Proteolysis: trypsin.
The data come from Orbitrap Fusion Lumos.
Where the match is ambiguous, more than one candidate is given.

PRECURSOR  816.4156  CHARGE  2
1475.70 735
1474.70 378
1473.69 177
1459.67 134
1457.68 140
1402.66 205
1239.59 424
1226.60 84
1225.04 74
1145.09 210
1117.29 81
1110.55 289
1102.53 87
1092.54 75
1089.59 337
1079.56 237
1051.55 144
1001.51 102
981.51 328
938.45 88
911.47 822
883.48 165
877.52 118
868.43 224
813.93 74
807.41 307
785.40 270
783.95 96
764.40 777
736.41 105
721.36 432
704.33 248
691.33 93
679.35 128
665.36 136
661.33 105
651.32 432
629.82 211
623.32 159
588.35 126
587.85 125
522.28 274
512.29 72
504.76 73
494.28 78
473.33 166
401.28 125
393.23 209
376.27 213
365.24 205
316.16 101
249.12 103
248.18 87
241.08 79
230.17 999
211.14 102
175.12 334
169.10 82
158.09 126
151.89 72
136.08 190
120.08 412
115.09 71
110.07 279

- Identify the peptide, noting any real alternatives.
  (+229.16)-YEELFPAFSGSR
Reliability: confident, 99%

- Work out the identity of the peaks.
  y1+ 175.12, y7+ 721.36, y8+ 868.43, y9+ 981.51, y10+ 1110.55, y11+ 1239.59, b1+ 393.23, b2+ 522.28, b3+ 651.32, b4+ 764.40, b5+ 911.47, b7+ 1079.56, y1-NH3+ 158.09, y7-NH3+ 704.33, y10-H2O+ 1092.54, a1+ 365.24, a2+ 494.28, a3+ 623.32, a4+ 736.41, a5+ 883.48, prec-H2O++ 807.41, int(PA) 169.10, int(FPA) 316.16, F immonium 120.08, Y immonium 136.08, whole tag 230.17

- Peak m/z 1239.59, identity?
  m/z 1239.59, ion y11+, the last 11 residues (EELFPAFSGSR), charge 1+.

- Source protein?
  NSF attachment protein alpha (NAPA, A0ABI8AB29), residues 238 to 249.

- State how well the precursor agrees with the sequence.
  The error is -1.7 ppm, given a calculated m/z of 816.4170.